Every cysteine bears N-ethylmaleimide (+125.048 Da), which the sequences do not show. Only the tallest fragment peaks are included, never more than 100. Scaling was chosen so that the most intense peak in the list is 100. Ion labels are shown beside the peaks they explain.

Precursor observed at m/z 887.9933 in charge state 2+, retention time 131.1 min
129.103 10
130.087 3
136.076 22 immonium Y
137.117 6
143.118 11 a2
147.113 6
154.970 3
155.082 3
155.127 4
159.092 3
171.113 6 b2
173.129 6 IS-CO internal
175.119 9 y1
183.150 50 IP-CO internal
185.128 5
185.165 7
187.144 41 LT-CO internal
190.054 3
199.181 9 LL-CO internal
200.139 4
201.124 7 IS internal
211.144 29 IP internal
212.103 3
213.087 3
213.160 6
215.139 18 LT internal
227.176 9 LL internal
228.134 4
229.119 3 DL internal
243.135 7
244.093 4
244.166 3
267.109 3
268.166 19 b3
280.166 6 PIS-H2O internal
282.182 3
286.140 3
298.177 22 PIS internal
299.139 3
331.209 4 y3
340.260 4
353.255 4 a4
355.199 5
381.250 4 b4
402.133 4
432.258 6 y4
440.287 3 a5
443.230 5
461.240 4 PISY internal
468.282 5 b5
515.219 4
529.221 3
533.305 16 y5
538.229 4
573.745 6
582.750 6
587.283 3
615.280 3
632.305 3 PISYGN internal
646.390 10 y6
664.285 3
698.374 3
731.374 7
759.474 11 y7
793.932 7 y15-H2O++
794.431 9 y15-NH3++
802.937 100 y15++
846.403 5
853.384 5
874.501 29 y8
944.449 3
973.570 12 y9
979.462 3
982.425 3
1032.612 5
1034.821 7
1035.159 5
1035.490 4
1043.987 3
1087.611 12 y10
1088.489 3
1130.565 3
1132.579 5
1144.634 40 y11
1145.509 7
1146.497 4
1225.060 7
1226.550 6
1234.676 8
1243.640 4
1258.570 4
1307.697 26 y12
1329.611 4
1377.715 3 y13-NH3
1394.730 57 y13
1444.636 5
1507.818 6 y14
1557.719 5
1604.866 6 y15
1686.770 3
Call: GIPISYGNVDLLTTGVR
Confidence: 99%
Mods: none; Theoretical neutral mass: 1773.9625 Da; Share of listed intensity explained: 70%; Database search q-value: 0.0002; Protein: Phosphoenolpyruvate carboxykinase [GTP] (Pepck1, P20007); Species: Drosophila melanogaster; Stretches of unproven order: G1-I2, G15-V16

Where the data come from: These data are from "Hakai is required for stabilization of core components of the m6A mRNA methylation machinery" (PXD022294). The origin of the sample is Drosophila melanogaster. Sample details: strain: S2R+; material: cells; silac mix: Hakai knockdown (heavy) vs lacZ control knockdown (light), forward. Proteins were subjected to digestion with trypsin. Spectra from Q Exactive Plus, fragmentation method HCD.